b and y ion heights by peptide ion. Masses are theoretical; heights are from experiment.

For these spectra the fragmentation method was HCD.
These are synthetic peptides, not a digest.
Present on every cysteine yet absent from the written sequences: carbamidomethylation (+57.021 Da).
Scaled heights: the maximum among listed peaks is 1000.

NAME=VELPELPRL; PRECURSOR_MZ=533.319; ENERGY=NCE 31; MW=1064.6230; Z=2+
Peak	m/z	I	Annotation
1	229.118	650	b2
2	342.202	40	b3
3	362.721	470	y6++
4	385.256	70	y3
5	419.263	50	y7++
6	498.340	130	y4
7	627.382	120	y5
8	724.435	1000	y6
9	837.519	230	y7
10	966.562	50	y8

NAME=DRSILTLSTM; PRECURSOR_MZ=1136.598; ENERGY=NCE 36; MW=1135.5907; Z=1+
Peak	m/z	I	Annotation
1	150.058	20	y1
2	251.106	60	y2
3	272.135	200	b2
4	338.138	60	y3
5	359.167	140	b3
6	451.222	40	y4
7	472.251	80	b4
8	552.270	30	y5
9	585.336	90	b5
10	665.354	30	y6
11	686.383	90	b6
12	799.467	80	b7
13	886.499	70	b8
14	987.547	120	b9
15	1021.571	1000	y9

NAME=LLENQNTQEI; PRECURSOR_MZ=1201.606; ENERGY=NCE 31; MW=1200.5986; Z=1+
Peak	m/z	I	Annotation
1	132.102	120	y1
2	227.175	600	b2
3	356.218	400	b3
4	389.203	160	y3
5	470.261	630	b4
6	490.251	60	y4
7	598.320	1000	b5
8	712.362	480	b6
9	732.352	110	y6
10	813.410	440	b7
11	846.395	70	y7
12	941.469	140	b8
13	1070.511	170	b9

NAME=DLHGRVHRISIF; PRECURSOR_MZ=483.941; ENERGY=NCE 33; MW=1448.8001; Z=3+
Peak	m/z	I	Annotation
1	166.086	472	y1
2	229.118	45	b2
3	279.170	22	y2
4	290.154	22	b5++
5	366.177	90	b3
6	386.727	11	y6++
7	486.268	22	b8++
8	514.312	22	y8++
9	542.822	730	y9++
10	586.326	135	b10++
11	611.352	1000	y10++
12	635.388	22	y5
13	642.868	67	b11++
14	667.894	11	y11++
15	772.446	11	y6
16	871.515	11	y7

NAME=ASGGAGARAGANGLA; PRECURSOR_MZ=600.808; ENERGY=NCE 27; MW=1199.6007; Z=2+
Peak	m/z	I	Annotation
1	159.076	447	b2
2	203.139	732	y2
3	260.160	125	y3
4	273.119	518	b4
5	344.156	554	b5
6	401.178	107	b6
7	472.215	107	b7
8	499.742	447	b13++
9	556.284	268	b14++
10	628.316	482	b8
11	699.353	303	b9
12	756.375	322	b10
13	800.437	71	y9
14	827.412	1000	b11
15	857.459	196	y10
16	941.455	161	b12
17	998.476	482	b13
18	1042.539	71	y13

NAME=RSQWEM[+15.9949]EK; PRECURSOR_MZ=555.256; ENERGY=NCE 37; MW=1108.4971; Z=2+
Peak	m/z	I	Annotation
1	147.113	690	y1
2	244.140	100	b2
3	276.155	230	y2
4	279.643	30	b4++
5	372.199	390	b3
6	423.191	130	y3
7	552.233	30	y4
8	558.278	380	b4
9	687.321	1000	b5
10	834.356	180	b6
11	953.403	30	y7
12	963.399	160	b7

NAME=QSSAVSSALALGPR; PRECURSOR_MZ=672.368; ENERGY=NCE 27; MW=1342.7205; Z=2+
Peak	m/z	I	Annotation
1	216.098	130	b2
2	272.172	20	y2
3	303.130	40	b3
4	329.193	160	y3
5	374.167	90	b4
6	442.277	70	y4
7	473.235	60	b5
8	513.314	120	y5
9	626.398	120	y6
10	697.436	140	y7
11	784.468	260	y8
12	871.500	1000	y9
13	970.568	280	y10
14	1041.605	110	y11
15	1128.637	210	y12
16	1215.669	50	y13

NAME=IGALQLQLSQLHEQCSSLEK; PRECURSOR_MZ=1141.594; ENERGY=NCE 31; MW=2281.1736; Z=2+
Peak	m/z	I	Annotation
1	147.113	70	y1
2	171.113	140	b2
3	242.150	1000	b3
4	276.155	140	y2
5	355.234	420	b4
6	389.239	130	y3
7	476.271	170	y4
8	483.293	610	b5
9	563.304	160	y5
10	596.377	270	b6
11	723.334	280	y6
12	724.435	240	b7
13	779.880	30	y13++
14	837.519	110	b8
15	843.909	30	y14++
16	851.393	280	y7
17	900.451	150	y15++
18	924.551	50	b9
19	947.478	60	b17++
20	964.481	140	y16++
21	980.435	390	y8
22	1021.023	120	y17++
23	1052.610	70	b10
24	1056.541	110	y18++
25	1068.541	20	b19++
26	1085.052	100	y19++
27	1117.494	690	y9
28	1165.694	80	b11
29	1230.578	330	y10
30	1302.753	100	b12
31	1358.637	170	y11
32	1431.795	120	b13
33	1445.669	700	y12
34	1558.753	490	y13
35	1686.812	300	y14
36	1799.896	250	y15
37	1927.954	60	y16

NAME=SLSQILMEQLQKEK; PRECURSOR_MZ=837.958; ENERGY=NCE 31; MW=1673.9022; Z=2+
Peak	m/z	I	Annotation
1	147.113	140	y1
2	201.123	420	b2
3	276.155	90	y2
4	288.155	80	b3
5	404.250	210	y3
6	416.214	250	b4
7	529.298	330	b5
8	532.309	140	y4
9	573.813	30	y9++
10	630.355	40	y10++
11	642.382	80	b6
12	645.393	170	y5
13	694.384	100	y11++
14	737.900	570	y12++
15	773.452	180	y6
16	902.494	360	y7
17	1033.535	680	y8
18	1143.608	40	b10
19	1146.619	1000	y9
20	1259.703	310	y10
21	1474.793	120	y12

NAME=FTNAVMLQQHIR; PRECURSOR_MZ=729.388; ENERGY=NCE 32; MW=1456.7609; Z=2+
Peak	m/z	I	Annotation
1	175.119	120	y1
2	249.123	80	b2
3	288.203	70	y2
4	363.166	160	b3
5	397.735	20	y6++
6	425.262	90	y3
7	434.203	250	b4
8	463.255	40	y7++
9	512.790	40	y8++
10	533.272	50	b5
11	548.308	30	y9++
12	553.320	120	y4
13	605.330	50	y10++
14	655.854	40	y11++
15	681.379	260	y5
16	794.463	340	y6
17	925.504	1000	y7
18	1024.572	420	y8
19	1095.609	180	y9
20	1209.652	200	y10
21	1283.656	20	b11

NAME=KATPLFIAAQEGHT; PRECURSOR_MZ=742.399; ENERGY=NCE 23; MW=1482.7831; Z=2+
Peak	m/z	I	Annotation
1	120.066	30	y1
2	200.139	120	b2
3	257.124	100	y2
4	301.187	370	b3
5	314.146	110	y3
6	443.188	70	y4
7	511.324	70	b5
8	571.247	40	y5
9	592.309	90	y11++
10	642.284	120	y6
11	642.833	200	y12++
12	658.392	100	b6
13	682.870	1000	b13++
14	713.321	300	y7
15	771.476	220	b7
16	826.405	150	y8
17	842.513	80	b8
18	913.551	40	b9
19	973.474	120	y9
20	1041.609	40	b10
21	1086.558	30	y10
22	1170.652	70	b11
23	1183.611	410	y11
24	1227.673	70	b12
25	1284.658	70	y12
26	1355.695	60	y13

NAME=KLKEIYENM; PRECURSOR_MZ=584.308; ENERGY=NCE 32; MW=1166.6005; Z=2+
Peak	m/z	I	Annotation
1	150.058	1000	y1
2	242.186	267	b2
3	264.101	978	y2
4	370.281	200	b3
5	452.761	133	b7++
6	499.324	222	b4
7	509.782	311	b8++
8	612.408	489	b5
9	775.471	533	b6
10	904.514	911	b7
11	926.429	222	y7
12	1018.557	333	b8
13	1039.513	133	y8

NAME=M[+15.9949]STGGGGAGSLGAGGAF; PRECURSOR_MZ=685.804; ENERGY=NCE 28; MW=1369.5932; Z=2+
Peak	m/z	I	Annotation
1	166.086	1000	y1
2	235.075	150	b2
3	237.123	350	y2
4	294.145	50	y3
5	336.122	30	b3
6	351.166	130	y4
7	393.144	40	b4
8	422.203	40	y5
9	450.165	30	b5
10	479.225	160	y6
11	564.208	40	b7
12	592.309	130	y7
13	635.245	90	b8
14	679.341	50	y8
15	692.267	60	b9
16	736.362	50	y9
17	779.299	130	b10
18	864.421	40	y11
19	892.383	90	b11
20	949.404	150	b12
21	1020.441	60	b13
22	1077.463	40	b14
23	1134.484	140	b15
24	1205.521	60	b16